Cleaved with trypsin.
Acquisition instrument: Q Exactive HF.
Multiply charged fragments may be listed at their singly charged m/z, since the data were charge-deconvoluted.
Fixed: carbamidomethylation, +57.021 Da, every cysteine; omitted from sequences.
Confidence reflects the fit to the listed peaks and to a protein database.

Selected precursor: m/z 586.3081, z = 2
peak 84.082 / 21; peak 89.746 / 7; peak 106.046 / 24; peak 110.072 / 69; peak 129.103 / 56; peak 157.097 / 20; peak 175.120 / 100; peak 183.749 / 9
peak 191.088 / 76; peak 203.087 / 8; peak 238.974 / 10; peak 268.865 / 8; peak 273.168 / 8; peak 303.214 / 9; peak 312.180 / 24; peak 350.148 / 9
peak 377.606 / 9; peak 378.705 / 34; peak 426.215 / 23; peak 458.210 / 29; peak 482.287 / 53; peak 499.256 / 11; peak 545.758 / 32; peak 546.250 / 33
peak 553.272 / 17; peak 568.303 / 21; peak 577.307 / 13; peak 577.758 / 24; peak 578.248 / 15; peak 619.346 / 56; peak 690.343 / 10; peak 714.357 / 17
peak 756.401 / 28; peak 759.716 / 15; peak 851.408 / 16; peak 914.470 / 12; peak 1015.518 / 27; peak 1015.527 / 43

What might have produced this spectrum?
GVTGTHHAVHR
How sure: 0.99
Competing matches: none

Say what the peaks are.
110.072 -> H immonium, 129.103 -> a2, 157.097 -> b2, 175.120 -> y1, 312.180 -> y2, 378.705 -> y6++, 482.287 -> y4, 499.256 -> b10++, 553.272 -> b6, 577.307 -> p-H2O++, 619.346 -> y5, 690.343 -> b7, 756.401 -> y6, 914.470 -> y8, 1015.518 -> y9

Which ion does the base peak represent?
It is y1 at m/z 175.120: the last residue (R), charge 1+.

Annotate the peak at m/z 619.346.
Ion y5 is the peak at m/z 619.346: the last 5 residues (HAVHR), charge 1+.

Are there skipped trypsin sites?
It has none.

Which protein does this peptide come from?
RING-type domain-containing protein (SRIMR7_39455, A0ABY3ZFJ9), residues 733 to 743.